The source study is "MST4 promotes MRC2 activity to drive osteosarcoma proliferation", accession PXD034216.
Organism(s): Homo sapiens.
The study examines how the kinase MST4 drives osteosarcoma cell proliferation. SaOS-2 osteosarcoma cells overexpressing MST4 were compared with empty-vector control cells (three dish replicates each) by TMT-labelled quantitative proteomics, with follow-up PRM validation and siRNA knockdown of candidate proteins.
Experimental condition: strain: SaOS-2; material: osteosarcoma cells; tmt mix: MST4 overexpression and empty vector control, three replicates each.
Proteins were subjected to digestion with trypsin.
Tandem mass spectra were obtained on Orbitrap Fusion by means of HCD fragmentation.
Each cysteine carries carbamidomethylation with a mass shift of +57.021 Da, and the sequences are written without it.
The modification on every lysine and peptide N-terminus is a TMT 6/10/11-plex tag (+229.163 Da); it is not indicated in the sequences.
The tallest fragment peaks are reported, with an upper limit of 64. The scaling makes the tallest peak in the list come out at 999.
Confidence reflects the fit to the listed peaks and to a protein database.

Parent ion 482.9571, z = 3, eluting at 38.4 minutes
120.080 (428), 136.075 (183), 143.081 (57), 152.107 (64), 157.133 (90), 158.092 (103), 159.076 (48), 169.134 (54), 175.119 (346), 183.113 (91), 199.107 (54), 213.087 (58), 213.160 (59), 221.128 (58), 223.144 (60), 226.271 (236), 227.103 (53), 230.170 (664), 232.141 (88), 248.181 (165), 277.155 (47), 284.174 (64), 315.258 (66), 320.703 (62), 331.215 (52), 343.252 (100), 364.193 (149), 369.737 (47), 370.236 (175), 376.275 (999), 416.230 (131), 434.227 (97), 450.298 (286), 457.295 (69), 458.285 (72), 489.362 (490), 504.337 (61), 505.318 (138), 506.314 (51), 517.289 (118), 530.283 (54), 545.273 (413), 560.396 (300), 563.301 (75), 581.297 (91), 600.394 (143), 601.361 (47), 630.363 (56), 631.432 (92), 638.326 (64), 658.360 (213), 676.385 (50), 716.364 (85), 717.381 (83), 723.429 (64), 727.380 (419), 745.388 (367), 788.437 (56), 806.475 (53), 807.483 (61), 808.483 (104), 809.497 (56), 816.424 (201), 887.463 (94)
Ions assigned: 143.081 (internal AA) | 159.076 (internal SA) | 230.170 (tag ion) | 376.275 (y1) | 416.230 (b2) | 489.362 (y2) | 517.289 (a3) | 545.273 (b3) | 560.396 (y3) | 630.363 (a4) | 631.432 (y4) | 658.360 (b4) | 727.380 (b5-H2O) | 745.388 (b5) | 788.437 (a6) | 816.424 (b6) | 887.463 (b7)
Candidate peptides:
#1 GEELSAAAIK, probability 99%
Formula: C58[13C]8H113N13[15N]2O20
Theoretical neutral mass: 1445.8495 Da
Bonds covered: 8 of 9
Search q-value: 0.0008
Species: Homo sapiens
Observed mass: 1445.849 Da
Residues the ladder does not order: G1-E2